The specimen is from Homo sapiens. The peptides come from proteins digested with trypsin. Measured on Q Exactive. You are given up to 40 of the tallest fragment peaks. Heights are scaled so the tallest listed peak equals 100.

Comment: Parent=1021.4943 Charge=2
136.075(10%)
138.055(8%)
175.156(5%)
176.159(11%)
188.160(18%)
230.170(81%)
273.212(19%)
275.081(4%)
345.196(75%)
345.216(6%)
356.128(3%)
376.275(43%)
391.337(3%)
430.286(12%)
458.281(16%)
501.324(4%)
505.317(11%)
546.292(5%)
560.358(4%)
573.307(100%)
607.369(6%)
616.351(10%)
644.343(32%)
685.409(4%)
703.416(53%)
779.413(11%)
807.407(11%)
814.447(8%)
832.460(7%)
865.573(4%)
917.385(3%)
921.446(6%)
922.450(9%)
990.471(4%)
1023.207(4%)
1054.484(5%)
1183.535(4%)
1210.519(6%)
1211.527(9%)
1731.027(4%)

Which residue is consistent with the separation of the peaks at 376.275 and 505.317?
With a residue mass of 129.043, glutamate (E) matches the gap of 129.042.

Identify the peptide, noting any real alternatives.
(tmt)-DIN(deam)AYNC(cam)EEPTEK(tmt)
Est. probability: 0.99

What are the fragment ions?
136.075 Y immonium; 230.170 cleaved tag; 275.081 internal NC(cam); 345.196 b1; 376.275 y1; 430.286 a2; 458.281 b2; 505.317 y2; 573.307 b3; 616.351 a4; 644.343 b4; 685.409 y4-H2O; 703.416 y4; 779.413 a5; 807.407 b5; 814.447 y5-H2O; 832.460 y5; 921.446 b6; 1210.519 b8

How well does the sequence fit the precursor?
Against the calculated m/z of 1021.4931, the error is +1.2 ppm.

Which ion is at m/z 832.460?
m/z 832.460 is due to y5, that is, the last 5 residues (EPTEK), charge 1+.